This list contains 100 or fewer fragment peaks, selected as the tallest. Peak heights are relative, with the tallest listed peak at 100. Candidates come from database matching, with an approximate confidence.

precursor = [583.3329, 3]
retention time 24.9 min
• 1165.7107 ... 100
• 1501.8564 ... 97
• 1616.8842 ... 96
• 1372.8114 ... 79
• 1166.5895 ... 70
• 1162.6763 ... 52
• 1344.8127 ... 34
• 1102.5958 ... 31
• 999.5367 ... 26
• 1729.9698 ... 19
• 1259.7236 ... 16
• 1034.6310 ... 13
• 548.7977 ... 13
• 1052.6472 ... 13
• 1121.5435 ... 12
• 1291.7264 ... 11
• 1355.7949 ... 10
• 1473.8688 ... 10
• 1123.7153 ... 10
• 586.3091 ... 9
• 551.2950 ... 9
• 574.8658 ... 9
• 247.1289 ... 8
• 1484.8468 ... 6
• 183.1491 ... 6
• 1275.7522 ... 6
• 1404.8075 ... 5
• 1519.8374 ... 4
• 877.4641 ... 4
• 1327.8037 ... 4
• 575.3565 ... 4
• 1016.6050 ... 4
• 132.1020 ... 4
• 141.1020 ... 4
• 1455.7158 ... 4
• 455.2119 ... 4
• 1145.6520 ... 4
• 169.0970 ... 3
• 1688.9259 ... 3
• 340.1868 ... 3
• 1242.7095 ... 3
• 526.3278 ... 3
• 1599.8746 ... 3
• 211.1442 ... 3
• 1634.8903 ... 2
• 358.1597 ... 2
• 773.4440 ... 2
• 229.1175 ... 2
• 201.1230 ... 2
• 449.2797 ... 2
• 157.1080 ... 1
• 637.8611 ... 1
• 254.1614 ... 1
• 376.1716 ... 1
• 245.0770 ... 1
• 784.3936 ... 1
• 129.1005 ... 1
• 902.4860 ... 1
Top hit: RPRAPKEKAQPLEDL
Certainty: 99%
Modifications: none; Elemental formula: C76H130N24O23; Theoretical neutral mass: 1746.9741 Da; Error: +1.6 ppm; Intensity explained: 52%; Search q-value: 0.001; From protein: Proliferation marker protein Ki-67 (MKI67, P46013); Protein positions: 2665-2679; Protein's organism: Homo sapiens; Precursor neutral mass: 1746.977 Da
Fragment matches: 132.1020 -> y1; 247.1289 -> y2; 376.1716 -> y3; 586.3091 -> y5; 254.1614 -> b2; 1034.6310 -> b9; 1162.6763 -> b10; 1259.7236 -> b11; 1372.8114 -> b12; 1501.8564 -> b13; 1616.8842 -> b14; 229.1175 -> y2-H2O; 358.1597 -> y3-H2O; 1016.6050 -> b9-H2O; 1145.6520 -> b10-NH3; 1242.7095 -> b11-NH3; 1355.7949 -> b12-NH3; 1484.8468 -> b13-NH3; 1599.8746 -> b14-NH3; 1473.8688 -> a13; 141.1020 -> internal AP-CO; 169.0970 -> internal AP; 183.1491 -> internal PL-CO; 211.1442 -> internal PL; 245.0770 -> internal ED; 340.1868 -> internal PLE; 455.2119 -> internal PLED

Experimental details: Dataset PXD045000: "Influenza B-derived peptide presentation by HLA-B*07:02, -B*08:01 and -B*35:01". The specimen is from Homo sapiens. Recorded for this sample: strain: C1R.B*07:02; material: B-lymphoblastoid cells; genotype: transfected with HLA-B*07:02; treatment: uninfected; extract: HLA class I peptides immunopurified with W6/32 antibody; fraction: pool 6. Data were acquired on peptides that had not been treated with a protease. The peptides were measured on Q Exactive.